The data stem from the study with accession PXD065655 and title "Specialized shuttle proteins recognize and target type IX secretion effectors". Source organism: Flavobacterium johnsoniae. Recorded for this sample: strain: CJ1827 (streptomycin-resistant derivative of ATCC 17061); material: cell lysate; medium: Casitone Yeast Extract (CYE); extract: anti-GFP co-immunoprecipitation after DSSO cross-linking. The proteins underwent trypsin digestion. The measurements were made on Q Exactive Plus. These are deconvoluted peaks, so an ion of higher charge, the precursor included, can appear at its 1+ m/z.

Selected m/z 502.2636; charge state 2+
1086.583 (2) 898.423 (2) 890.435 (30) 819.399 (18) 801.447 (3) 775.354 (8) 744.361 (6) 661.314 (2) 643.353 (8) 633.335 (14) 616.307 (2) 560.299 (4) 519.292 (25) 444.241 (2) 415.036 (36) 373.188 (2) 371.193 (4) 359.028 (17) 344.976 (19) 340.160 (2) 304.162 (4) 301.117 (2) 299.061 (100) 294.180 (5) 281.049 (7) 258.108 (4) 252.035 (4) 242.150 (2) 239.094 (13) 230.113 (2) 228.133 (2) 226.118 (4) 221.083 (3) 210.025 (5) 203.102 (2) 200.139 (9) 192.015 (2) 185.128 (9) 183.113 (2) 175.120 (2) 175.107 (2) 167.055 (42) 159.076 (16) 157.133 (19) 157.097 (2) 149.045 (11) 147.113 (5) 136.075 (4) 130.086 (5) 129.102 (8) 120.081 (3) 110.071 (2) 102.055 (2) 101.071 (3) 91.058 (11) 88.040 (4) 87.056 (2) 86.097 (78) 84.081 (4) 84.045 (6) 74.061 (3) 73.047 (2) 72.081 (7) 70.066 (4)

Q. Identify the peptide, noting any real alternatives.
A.
  IAE[Carbamidomethyl]NPQFK [0.90]

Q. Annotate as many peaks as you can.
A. 70.07 is imm. P; 84.05 is imm. Q-NH3; 84.08 is imm. K-NH3; 86.10 is imm. L/I; 87.06 is imm. N; 101.07 is imm. Q; 120.08 is imm. F; 129.10 is y1-H2O; 130.09 is y1-NH3; 147.11 is y1; 157.13 is a2; 185.13 is b2; 294.18 is y2; 340.16 is internal-NPQ; 371.19 is b3; 373.19 is internal-PQF; 519.29 is y4; 616.31 is y5-NH3; 633.34 is y5; 819.40 is y6; 890.44 is y7

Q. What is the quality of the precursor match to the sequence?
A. Compared with the calculated m/z (502.2640), the error amounts to -0.8 ppm.

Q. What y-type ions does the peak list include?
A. y1, y2, y4, y5, y6 and y7.

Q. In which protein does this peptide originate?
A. Carboxyl-terminal processing protease (SAMN05444388_101511, A0A1M5GQG6), residues 604 to 611.

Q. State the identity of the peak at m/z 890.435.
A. Peak m/z 890.435 -> y7: the last 7 residues (AENPQFK), charge 1+.